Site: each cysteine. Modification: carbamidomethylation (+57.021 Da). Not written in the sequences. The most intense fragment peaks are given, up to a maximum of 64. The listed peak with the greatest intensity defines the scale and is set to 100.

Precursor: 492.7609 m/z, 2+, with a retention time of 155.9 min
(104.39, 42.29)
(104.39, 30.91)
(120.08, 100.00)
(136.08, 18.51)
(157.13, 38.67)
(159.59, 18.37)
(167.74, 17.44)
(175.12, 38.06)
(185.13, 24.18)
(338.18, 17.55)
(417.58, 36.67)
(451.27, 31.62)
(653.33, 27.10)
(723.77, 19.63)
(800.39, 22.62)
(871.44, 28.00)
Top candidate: LAFSDLYR
Probability: 99%
Mods: none
Formula: C46H69N11O13
Calculated monoisotopic mass: 983.5076 Da
Precursor mass error: -0.4 ppm
Explained intensity: 68%
Bond coverage: 6 of 7
Protein match: Glutathione hydrolase proenzyme (ggt_3, A0ABR4RF43)
Order not shown by the fragments: S4-D5
Peak assignments:
  175.12 y1
  338.18 y2
  451.27 y3
  653.33 y5
  800.39 y6
  871.44 y7
  185.13 b2
  157.13 a2
  120.08 imm. F
  136.08 imm. Y

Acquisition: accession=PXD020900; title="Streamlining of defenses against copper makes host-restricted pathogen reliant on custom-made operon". Material from Bordetella bronchiseptica was analysed. French press lysis; ultracentrifugation into soluble and insoluble fractions; short SDS-PAGE stacking, one gel slice per sample, in-gel trypsin digestion; nanoLC C18 500 mm, 170 min gradient; Q Exactive HCD top-15 DDA. Sample details: material: cells; medium: Stainer-Scholte medium. Proteins were digested with trypsin. Analysis was carried out on Q Exactive.